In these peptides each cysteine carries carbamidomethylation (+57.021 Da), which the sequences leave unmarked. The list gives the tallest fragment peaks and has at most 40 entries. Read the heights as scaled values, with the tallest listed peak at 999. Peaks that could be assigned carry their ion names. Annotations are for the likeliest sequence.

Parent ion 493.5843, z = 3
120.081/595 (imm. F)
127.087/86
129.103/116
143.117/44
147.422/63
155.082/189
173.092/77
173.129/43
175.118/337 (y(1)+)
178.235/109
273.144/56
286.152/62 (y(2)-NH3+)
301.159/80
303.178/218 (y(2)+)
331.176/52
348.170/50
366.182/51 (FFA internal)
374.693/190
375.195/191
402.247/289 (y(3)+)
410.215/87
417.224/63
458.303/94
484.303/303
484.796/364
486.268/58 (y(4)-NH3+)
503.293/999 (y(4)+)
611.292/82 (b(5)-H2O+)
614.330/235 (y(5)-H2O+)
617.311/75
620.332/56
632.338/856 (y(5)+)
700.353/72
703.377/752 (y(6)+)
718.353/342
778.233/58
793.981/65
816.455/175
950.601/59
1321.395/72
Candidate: DKHTFFAETVQR
ID confidence: 0.99
Other possibilities: none in contention
Chemical formula: C66H99N19O20
Monoisotopic mass: 1477.7314 Da
Precursor error: -0.2 ppm
Bond coverage: 6 of 11
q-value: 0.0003
Protein match: Pentatricopeptide repeat-containing protein 2, mitochondrial-like (LOC113504744, A0A7E5WRQ0)
Measured neutral mass: 1477.731 Da
Order taken from the database: D1-F6

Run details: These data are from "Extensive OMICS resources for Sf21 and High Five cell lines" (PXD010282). The study covers Spodoptera frugiperda and Trichoplusia ni. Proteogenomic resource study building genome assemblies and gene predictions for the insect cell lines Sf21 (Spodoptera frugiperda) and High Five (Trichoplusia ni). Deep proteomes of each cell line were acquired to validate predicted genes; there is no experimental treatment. The sample: strain: High Five; material: cells; extract: tryptic peptides, high pH reversed-phase prefractionated; method: MaxQuant Andromeda peak list, HCD FTMS. The protease used was trypsin. These are deconvoluted peaks, so an ion of higher charge, the precursor included, can appear at its 1+ m/z.